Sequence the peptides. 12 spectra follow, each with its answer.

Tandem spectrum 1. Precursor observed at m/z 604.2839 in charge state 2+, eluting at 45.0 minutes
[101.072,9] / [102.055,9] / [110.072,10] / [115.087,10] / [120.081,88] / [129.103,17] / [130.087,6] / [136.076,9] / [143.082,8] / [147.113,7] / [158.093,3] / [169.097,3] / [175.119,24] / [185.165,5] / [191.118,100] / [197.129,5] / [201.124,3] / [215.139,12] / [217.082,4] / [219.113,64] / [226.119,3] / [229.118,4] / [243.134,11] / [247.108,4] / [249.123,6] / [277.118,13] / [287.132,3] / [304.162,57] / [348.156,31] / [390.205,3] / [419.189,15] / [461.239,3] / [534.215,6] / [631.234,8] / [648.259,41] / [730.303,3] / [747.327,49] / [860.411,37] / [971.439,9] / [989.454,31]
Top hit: AFELVNDDER
Match probability: 0.99
Mass error: +1.3 ppm | Intensity explained: 85%
Interpreted peaks:
102.055,E immonium
120.081,F immonium
158.093,y(1)-NH3
175.119,y(1)
191.118,a(2)
215.139,internal-EL-CO
219.113,b(2)
243.134,internal-EL
249.123,internal-FE-CO
277.118,internal-FE
287.132,y(2)-NH3
304.162,y(2)
348.156,b(3)
390.205,internal-FEL
419.189,y(3)
461.239,b(4)
534.215,y(4)
631.234,y(5)-NH3
648.259,y(5)
730.303,y(6)-NH3
747.327,y(6)
860.411,y(7)
971.439,y(8)-H2O
989.454,y(8)

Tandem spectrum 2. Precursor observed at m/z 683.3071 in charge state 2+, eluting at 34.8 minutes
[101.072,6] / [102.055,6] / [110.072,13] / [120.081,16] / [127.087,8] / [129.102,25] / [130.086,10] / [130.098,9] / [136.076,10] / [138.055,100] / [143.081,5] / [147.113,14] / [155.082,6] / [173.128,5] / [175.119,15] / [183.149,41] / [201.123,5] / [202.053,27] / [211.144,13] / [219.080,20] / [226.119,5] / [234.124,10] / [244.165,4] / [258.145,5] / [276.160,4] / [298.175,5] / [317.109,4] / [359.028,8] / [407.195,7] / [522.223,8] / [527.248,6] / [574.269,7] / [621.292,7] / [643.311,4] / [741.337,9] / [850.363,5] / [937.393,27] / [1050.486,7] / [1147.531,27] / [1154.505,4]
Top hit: AM[Oxidation]PISNDVDMEK
Match probability: 0.99
Mass error: +3.3 ppm | Intensity explained: 38%
Interpreted peaks:
102.055,E immonium
129.102,y(1)-H2O
130.086,y(1)-NH3
147.113,y(1)
155.082,b(2)-CH4SO
219.080,b(2)
258.145,y(2)-H2O
298.175,internal-PIS
317.109,internal-SND
407.195,y(3)
522.223,y(4)
527.248,internal-PISND
574.269,y(10) 2+
621.292,y(5)
850.363,y(7)
937.393,y(8)
1050.486,y(9)
1147.531,y(10)

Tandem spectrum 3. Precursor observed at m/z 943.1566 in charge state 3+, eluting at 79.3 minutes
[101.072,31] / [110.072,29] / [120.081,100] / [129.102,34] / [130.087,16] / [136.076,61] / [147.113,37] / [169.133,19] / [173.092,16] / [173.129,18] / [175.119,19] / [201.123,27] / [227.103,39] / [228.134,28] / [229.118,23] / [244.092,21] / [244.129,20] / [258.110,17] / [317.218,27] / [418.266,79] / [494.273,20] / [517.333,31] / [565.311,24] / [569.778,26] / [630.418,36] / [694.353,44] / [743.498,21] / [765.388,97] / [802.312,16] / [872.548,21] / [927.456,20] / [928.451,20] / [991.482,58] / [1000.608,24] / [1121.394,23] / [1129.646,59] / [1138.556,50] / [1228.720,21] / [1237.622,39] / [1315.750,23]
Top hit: TAAIHAEAPEFVQM[Oxidation]SVEQEILVTGIK
Match probability: 0.99
Mass error: +0.2 ppm | Intensity explained: 84%
Interpreted peaks:
101.072,Q immonium
110.072,H immonium
120.081,F immonium
129.102,y(1)-H2O
130.087,y(1)-NH3
147.113,y(1)
173.092,b(2)
201.123,y(4)-NH3 2+
227.103,internal-PE
228.134,internal-VQ
229.118,internal-VE
244.129,b(3)
258.110,internal-EQ
317.218,y(3)
418.266,y(4)
494.273,b(5)
517.333,y(5)
565.311,b(6)
569.778,b(11) 2+
630.418,y(6)
694.353,b(7)
743.498,y(7)
765.388,b(8)
872.548,y(8)
991.482,b(10)
1000.608,y(9)
1129.646,y(10)
1138.556,b(11)
1228.720,y(11)
1237.622,b(12)
1315.750,y(12)

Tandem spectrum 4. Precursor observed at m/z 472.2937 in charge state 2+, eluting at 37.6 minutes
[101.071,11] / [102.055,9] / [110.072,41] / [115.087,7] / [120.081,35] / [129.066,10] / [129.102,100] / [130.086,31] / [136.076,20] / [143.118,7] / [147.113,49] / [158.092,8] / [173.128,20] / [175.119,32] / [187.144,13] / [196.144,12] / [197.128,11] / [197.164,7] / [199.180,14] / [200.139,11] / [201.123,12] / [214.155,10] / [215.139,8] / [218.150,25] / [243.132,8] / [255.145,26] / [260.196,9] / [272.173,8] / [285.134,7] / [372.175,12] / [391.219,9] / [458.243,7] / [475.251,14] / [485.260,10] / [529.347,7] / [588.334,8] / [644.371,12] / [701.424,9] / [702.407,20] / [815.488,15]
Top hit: KLEELLAK
Match probability: 0.99
Mass error: -2.3 ppm | Intensity explained: 43%
Interpreted peaks:
102.055,E immonium
129.102,y(1)-H2O
130.086,y(1)-NH3
147.113,y(1)
200.139,y(2)-H2O
201.123,y(2)-NH3
218.150,y(2)
372.175,internal-LEE
485.260,internal-LEEL
702.407,y(6)
815.488,y(7)

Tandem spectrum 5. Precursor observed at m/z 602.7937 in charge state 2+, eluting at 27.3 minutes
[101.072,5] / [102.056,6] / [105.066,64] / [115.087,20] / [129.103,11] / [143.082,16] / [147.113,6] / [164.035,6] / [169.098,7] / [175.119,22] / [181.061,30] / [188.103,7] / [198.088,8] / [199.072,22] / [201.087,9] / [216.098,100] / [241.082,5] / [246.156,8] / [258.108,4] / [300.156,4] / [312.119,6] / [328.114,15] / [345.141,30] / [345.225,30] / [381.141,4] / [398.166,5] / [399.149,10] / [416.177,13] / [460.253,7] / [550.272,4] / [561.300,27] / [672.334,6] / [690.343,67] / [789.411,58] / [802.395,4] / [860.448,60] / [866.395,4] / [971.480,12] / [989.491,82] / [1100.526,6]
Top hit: SQEAVETDVAR
Match probability: 0.99
Mass error: -0.2 ppm | Intensity explained: 77%
Interpreted peaks:
101.072,Q immonium
102.056,E immonium
175.119,y(1)
188.103,a(2)
198.088,b(2)-H2O
199.072,b(2)-NH3
201.087,internal-EA
216.098,b(2)
246.156,y(2)
258.108,internal-QE
300.156,internal-EAV
328.114,b(3)-NH3
345.141,b(3)
345.225,y(3)
398.166,b(4)-H2O
399.149,b(4)-NH3
416.177,b(4)
460.253,y(4)
550.272,y(10)-H2O 2+
561.300,y(5)
672.334,y(6)-H2O
690.343,y(6)
789.411,y(7)
860.448,y(8)
971.480,y(9)-H2O
989.491,y(9)
1100.526,y(10)-NH3

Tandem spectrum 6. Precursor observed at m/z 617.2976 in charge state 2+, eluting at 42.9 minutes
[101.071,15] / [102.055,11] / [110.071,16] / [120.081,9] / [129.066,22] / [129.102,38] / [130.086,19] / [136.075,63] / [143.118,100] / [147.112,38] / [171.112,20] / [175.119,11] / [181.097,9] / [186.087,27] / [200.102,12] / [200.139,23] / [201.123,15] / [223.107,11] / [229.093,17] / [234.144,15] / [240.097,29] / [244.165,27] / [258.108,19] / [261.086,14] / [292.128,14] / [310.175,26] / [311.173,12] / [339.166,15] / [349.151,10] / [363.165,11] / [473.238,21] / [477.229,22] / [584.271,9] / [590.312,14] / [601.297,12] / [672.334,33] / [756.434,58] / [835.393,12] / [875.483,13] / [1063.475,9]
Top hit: GINNYAQYYK
Match probability: 0.99
Mass error: -1.6 ppm | Intensity explained: 55%
Interpreted peaks:
101.071,Q immonium
129.102,y(1)-H2O
130.086,y(1)-NH3
136.075,Y immonium
143.118,a(2)
147.112,y(1)
171.112,b(2)
200.102,internal-AQ
229.093,internal-NN
292.128,internal-QY
310.175,y(2)
349.151,internal-NYA
363.165,internal-YAQ
473.238,y(3)
584.271,y(4)-NH3
601.297,y(4)
672.334,y(5)
835.393,y(6)
1063.475,y(8)

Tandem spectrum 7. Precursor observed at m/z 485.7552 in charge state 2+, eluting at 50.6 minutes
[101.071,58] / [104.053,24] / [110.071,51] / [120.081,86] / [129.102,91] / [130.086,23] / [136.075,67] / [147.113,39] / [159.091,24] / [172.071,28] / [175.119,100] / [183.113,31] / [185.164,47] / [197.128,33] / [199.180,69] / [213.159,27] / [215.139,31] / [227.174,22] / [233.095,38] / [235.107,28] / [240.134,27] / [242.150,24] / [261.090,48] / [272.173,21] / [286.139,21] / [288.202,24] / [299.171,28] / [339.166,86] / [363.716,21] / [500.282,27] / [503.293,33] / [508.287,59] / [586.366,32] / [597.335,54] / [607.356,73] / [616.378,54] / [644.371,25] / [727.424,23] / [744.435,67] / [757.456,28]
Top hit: MELPPLDR
Match probability: 0.95
Mass error: +0.5 ppm | Intensity explained: 19%
Interpreted peaks:
104.053,M immonium
175.119,y(1)
233.095,a(2)
261.090,b(2)
299.171,y(5) 2+
500.282,y(4)
597.335,y(5)

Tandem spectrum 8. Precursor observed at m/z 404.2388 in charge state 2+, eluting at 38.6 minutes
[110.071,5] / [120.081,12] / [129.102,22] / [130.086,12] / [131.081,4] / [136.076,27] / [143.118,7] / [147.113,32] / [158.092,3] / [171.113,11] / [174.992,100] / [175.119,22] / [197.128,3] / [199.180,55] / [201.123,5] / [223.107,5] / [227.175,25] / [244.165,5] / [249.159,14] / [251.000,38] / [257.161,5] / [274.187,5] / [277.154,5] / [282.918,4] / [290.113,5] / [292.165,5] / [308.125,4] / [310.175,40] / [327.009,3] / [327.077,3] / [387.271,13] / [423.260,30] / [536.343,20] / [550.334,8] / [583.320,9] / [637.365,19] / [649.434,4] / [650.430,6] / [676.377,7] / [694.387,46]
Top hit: LGSYLVR
Match probability: 0.99
Mass error: -2.5 ppm | Intensity explained: 28%
Interpreted peaks:
136.076,Y immonium
143.118,a(2)
158.092,y(1)-NH3
171.113,b(2)
175.119,y(1)
257.161,y(2)-NH3
274.187,y(2)
290.113,internal-GSY-H2O
308.125,internal-GSY
387.271,y(3)
550.334,y(4)
637.365,y(5)
676.377,y(6)-H2O
694.387,y(6)

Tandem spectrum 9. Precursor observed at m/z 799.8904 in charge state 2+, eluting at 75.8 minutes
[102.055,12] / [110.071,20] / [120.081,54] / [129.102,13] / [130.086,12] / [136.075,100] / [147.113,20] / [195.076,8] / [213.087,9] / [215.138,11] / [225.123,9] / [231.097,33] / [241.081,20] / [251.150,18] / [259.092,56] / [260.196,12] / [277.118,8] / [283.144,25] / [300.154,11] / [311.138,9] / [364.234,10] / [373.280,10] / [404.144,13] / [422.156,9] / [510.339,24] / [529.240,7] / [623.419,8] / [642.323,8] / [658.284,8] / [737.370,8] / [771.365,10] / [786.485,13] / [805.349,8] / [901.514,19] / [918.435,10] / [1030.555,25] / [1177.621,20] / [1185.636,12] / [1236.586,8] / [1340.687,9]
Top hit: EEYFEDYLHLLK
Match probability: 0.99
Mass error: -0.1 ppm | Intensity explained: 83%
Interpreted peaks:
102.055,a(1)
110.071,H immonium
120.081,F immonium
129.102,y(1)-H2O
130.086,y(1)-NH3
136.075,Y immonium
147.113,y(1)
231.097,a(2)
241.081,b(2)-H2O
251.150,internal-LH
259.092,b(2)
260.196,y(2)
277.118,internal-FE
283.144,internal-YF-CO
311.138,internal-YF
364.234,internal-LHL
373.280,y(3)
404.144,b(3)-H2O
422.156,b(3)
510.339,y(4)
529.240,internal-DYLH
623.419,y(5)
786.485,y(6)
901.514,y(7)
1030.555,y(8)
1177.621,y(9)
1340.687,y(10)

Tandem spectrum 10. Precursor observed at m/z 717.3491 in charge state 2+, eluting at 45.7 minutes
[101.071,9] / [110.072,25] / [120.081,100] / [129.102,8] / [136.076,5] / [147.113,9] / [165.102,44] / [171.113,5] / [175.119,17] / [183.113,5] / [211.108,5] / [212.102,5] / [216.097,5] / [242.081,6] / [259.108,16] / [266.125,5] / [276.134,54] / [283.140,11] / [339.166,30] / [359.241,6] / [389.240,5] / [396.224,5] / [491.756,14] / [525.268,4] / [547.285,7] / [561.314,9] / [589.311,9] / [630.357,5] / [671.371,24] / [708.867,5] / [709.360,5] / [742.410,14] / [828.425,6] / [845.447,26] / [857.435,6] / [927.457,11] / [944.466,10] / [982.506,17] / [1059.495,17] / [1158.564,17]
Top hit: FQVDSDAPNALEK
Match probability: 0.99
Mass error: +0.2 ppm | Intensity explained: 51%
Interpreted peaks:
101.071,Q immonium
120.081,F immonium
129.102,y(1)-H2O
147.113,y(1)
212.102,internal-PN
259.108,b(2)-NH3
276.134,b(2)
283.140,internal-APN
389.240,y(3)
396.224,internal-PNAL
525.268,internal-PNALE
671.371,y(6)
742.410,y(7)
857.435,y(8)
944.466,y(9)
1059.495,y(10)

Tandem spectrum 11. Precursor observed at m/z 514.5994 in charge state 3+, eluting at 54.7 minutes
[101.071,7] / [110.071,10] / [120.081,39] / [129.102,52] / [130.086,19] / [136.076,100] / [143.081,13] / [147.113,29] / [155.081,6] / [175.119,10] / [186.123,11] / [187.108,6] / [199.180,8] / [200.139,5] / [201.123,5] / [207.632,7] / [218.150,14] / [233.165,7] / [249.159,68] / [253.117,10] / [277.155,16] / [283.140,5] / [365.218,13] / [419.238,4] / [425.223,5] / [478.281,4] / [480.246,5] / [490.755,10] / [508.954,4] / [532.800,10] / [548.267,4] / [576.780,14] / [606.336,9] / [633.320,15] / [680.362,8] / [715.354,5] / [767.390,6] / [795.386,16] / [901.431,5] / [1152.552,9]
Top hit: IYLGDGKDSLDFAK
Match probability: 0.99
Mass error: -0.6 ppm | Intensity explained: 76%
Interpreted peaks:
120.081,F immonium
129.102,y(1)-H2O
130.086,y(1)-NH3
136.076,Y immonium
147.113,y(1)
186.123,internal-GK
200.139,y(2)-H2O
201.123,y(2)-NH3
218.150,y(2)
249.159,a(2)
277.155,b(2)
365.218,y(3)
480.246,y(4)
490.755,y(9) 2+
548.267,y(10) 2+
576.780,y(11) 2+
633.320,y(12) 2+
680.362,y(6)
795.386,y(7)
1152.552,y(11)

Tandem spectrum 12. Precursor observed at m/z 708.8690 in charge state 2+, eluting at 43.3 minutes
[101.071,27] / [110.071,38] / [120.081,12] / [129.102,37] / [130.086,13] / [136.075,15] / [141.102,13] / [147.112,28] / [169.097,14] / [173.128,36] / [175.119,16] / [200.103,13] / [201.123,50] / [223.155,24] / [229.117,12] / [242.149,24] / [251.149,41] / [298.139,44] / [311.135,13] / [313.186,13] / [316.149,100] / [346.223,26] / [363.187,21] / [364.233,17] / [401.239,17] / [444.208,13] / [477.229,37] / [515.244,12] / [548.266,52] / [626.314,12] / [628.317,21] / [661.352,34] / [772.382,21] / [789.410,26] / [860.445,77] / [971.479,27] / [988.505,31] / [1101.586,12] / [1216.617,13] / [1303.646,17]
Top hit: ISDLQAQLANSEK
Match probability: 0.99
Mass error: -1.5 ppm | Intensity explained: 73%
Interpreted peaks:
101.071,Q immonium
129.102,y(1)-H2O
130.086,y(1)-NH3
147.112,y(1)
173.128,a(2)
200.103,internal-QA
201.123,b(2)
229.117,internal-DL
242.149,internal-LQ
298.139,b(3)-H2O
313.186,internal-LQA
316.149,b(3)
363.187,y(3)
444.208,internal-SDLQ
477.229,y(4)
548.266,y(5)
661.352,y(6)
772.382,y(7)-NH3
789.410,y(7)
860.445,y(8)
971.479,y(9)-NH3
988.505,y(9)
1101.586,y(10)
1216.617,y(11)
1303.646,y(12)

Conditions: Sampled organism(s): Drosophila melanogaster. Proteins were proteolysed with trypsin. MS2 spectra: HCD, acquired on Q Exactive.